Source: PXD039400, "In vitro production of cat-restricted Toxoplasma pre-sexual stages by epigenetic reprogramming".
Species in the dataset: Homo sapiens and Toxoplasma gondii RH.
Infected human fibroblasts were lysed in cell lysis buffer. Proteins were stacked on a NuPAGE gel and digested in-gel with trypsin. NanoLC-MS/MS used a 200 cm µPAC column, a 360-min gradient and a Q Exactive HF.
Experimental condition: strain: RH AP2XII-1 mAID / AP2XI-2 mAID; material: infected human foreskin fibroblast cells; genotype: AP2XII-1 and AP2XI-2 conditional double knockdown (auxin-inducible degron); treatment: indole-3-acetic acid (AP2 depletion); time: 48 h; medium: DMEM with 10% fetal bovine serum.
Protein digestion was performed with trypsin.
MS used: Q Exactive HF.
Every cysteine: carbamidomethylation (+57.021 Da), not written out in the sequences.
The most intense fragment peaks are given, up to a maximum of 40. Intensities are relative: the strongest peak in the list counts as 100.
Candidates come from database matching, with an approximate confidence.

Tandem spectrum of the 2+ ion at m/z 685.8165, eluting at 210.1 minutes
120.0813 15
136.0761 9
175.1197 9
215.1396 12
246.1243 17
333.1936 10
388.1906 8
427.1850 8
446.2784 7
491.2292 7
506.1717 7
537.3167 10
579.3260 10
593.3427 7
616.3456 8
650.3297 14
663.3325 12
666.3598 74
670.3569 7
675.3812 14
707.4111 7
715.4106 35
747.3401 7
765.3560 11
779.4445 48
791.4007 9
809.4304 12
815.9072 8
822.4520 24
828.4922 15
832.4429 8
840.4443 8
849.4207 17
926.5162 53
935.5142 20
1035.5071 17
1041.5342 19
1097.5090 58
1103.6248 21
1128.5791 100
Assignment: SWCDFTQIWK (very high, 99%)
Modified residues: only the fixed ones
Explained intensity: 19%
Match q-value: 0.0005
Observed mass: 1369.618 Da
Residues whose order the peaks leave open: S1-W2, C3-D4, T6-Q7, W9-K10
Labelled peaks: y2 (333.1936) | y3 (446.2784) | y5 (675.3812) | y6 (822.4520) | y8 (1097.5090) | a2 (246.1243) | imm F (120.0813)
Probable co-eluting peptide: ELSDFISYLQR [z=2] - y1 (175.1197) | y4 (579.3260) | y5 (666.3598) | y6 (779.4445) | y7 (926.5162) | y8 (1041.5342)